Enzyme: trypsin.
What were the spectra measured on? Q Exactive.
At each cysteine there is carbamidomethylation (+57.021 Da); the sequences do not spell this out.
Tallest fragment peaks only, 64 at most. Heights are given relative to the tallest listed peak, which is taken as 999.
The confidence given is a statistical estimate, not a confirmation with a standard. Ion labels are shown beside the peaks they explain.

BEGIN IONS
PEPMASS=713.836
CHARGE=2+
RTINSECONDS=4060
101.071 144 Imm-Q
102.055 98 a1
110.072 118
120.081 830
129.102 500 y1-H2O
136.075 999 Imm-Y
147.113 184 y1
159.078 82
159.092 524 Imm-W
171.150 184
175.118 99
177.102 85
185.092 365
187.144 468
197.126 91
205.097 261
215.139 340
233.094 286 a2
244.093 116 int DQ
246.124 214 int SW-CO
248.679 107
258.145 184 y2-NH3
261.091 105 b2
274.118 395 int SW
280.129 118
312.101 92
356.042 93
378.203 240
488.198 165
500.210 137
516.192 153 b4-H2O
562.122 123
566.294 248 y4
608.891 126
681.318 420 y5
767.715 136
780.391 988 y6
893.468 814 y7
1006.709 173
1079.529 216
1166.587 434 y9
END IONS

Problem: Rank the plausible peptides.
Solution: EMSWIVDQYQK 99%